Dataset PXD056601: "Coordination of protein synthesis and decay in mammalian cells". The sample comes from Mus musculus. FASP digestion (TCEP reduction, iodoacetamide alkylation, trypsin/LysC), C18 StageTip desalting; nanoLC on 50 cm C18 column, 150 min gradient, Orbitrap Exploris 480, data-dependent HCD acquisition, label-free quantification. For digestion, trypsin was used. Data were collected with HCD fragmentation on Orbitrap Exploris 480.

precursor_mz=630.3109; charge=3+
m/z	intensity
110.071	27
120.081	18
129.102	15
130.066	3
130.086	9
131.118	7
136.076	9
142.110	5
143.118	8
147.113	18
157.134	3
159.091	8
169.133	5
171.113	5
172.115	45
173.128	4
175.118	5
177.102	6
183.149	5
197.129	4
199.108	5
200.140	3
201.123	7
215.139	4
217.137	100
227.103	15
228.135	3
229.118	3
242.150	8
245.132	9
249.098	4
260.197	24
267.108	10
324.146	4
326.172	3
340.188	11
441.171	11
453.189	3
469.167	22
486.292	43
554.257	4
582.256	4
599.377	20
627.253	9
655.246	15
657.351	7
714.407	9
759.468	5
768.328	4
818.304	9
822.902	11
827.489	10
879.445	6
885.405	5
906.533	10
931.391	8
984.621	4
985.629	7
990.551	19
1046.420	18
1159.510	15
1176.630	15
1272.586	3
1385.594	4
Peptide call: MISDEHWYLDLPELK
Certainty: secure, 99%
Elemental formula: C87H129N19O26S | Precursor error: +1.7 ppm | Bonds covered: 11 of 14 | Order not fixed by the main ion series: S3-E5, P12-E13
Annotation: 110.071 (imm(H)), 129.102 (y_1-H2O), 130.086 (y_1-NH3), 136.076 (imm(Y)), 147.113 (y_1), 159.091 (imm(W)), 173.128 (int IS-CO), 199.108 (int PE-CO), 201.123 (int IS), 217.137 (a_2), 227.103 (int PE), 229.118 (int LD), 245.132 (b_2), 249.098 (int EH-H2O), 260.197 (y_2), 267.108 (int EH), 324.146 (int HW), 326.172 (int DLP), 340.188 (int LPE), 453.189 (int EHW), 469.167 (int SDEH), 486.292 (y_4), 599.377 (y_5), 657.351 (y_10²⁺), 714.407 (y_6), 822.902 (y_13²⁺), 827.489 (y_7), 879.445 (y_14²⁺), 990.551 (y_8), 1176.630 (y_9)